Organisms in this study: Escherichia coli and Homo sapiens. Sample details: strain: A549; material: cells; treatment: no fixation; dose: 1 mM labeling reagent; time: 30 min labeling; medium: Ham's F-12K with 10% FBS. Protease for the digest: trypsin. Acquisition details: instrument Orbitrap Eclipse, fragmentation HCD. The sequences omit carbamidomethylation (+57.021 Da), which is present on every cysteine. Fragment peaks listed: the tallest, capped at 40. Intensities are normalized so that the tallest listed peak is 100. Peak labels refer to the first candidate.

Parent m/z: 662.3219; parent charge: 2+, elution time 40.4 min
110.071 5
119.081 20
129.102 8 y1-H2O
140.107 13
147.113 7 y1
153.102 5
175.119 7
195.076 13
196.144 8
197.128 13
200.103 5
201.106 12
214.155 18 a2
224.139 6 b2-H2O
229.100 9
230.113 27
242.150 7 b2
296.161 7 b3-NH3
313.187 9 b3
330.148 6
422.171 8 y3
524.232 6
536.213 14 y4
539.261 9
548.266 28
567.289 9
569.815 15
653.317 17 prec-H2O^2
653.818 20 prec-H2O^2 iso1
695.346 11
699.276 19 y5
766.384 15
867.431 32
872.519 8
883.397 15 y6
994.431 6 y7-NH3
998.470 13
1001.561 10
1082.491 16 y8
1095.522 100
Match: QLAQK[+56.0262]YNCDK (high, 90%)
Modified residues: propionylation on K5
Theoretical neutral mass: 1322.6289 Da
Precursor mass error: +0.3 ppm
Matched intensity: 31%
Protein match: Ubiquitin-ribosomal protein eL40 fusion protein (UBA52, P62987)
Residues: 84-93
Protein's organism: Homo sapiens
Order not fixed by the main ion series: Q1-L2, C8-D9